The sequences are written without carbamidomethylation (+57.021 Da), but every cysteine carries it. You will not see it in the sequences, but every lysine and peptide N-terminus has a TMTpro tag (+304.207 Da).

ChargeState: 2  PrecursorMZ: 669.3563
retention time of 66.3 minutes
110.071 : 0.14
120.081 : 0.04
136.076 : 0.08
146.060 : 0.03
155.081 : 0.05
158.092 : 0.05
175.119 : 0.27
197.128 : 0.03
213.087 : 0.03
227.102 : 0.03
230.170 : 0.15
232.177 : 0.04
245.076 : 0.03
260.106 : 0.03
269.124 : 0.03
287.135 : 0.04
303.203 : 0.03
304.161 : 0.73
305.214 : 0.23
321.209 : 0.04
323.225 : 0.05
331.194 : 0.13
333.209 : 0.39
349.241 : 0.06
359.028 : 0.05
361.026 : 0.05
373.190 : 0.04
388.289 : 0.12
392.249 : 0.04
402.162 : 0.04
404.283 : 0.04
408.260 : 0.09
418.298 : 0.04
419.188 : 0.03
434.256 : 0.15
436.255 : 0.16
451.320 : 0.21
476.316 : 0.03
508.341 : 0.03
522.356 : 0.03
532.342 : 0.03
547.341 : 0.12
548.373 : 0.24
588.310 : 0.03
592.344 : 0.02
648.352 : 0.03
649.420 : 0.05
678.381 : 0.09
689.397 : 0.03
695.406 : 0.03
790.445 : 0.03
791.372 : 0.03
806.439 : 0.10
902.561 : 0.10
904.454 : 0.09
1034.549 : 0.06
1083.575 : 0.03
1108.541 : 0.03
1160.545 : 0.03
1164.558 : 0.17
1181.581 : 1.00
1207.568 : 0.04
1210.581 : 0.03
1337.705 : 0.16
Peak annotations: 175.119: y1, 304.161: y2, 419.188: y3, 791.372: y6, 904.454: y7, 434.256: b1, 547.341: b2, 678.381: b3, 806.439: b4, 1034.549: b6, 158.092: y1-NH3, 287.135: y2-NH3, 402.162: y3-NH3, 1337.705: precursor, 373.190: int. IMQ, 305.214: intact tag
Peptide call: EIMQIDER
How sure: 99%
Elemental formula: C50[13C]7H97N13[15N]2O19S | Theoretical neutral mass: 1336.6981 Da | Intensity explained: 35% | Cleavages seen: 7 of 7 | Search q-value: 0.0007 | Taxon: Mus musculus | Precursor neutral mass: 1336.698 Da | Order not shown by the fragments: none

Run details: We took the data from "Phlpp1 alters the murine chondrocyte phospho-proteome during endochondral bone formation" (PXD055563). Sample origin: Mus musculus. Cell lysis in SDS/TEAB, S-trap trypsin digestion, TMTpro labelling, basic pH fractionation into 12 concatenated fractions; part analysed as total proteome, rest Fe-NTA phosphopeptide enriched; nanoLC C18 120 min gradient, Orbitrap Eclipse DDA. Sample conditions: material: chondrocytes; extract: total protein (unenriched); fraction: 04. Proteins were proteolysed with trypsin.